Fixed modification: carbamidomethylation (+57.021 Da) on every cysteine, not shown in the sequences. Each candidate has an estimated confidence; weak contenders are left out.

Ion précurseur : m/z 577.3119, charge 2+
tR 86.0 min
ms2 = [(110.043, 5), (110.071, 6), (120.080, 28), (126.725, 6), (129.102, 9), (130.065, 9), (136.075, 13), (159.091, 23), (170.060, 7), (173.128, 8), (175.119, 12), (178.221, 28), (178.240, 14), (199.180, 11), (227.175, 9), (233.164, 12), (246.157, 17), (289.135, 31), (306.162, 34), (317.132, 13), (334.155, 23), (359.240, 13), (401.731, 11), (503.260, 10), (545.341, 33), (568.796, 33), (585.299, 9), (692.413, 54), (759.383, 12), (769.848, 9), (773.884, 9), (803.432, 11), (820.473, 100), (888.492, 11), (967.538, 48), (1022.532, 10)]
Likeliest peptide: WFQFSVLAR - high, 99%
Matched intensity: 64%
Bond coverage: 7 of 8
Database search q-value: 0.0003
Observed mass: 1152.609 Da
What each peak is:
- 175.119: y1 +R
- 246.157: y2 +A
- 359.240: y3 +L
- 545.341: y5 +SV
- 692.413: y6 +F
- 820.473: y7 +Q
- 967.538: y8 +F
- 334.155: b2 +WF
- 803.432: y7-NH3
- 401.731: y7-H2O^2
- 306.162: a2
- 568.796: prec-NH3^2
- 120.080: immonium F
- 159.091: immonium W

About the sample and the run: The enzyme used for digestion was trypsin. Run on Orbitrap Fusion Lumos, fragmented with HCD.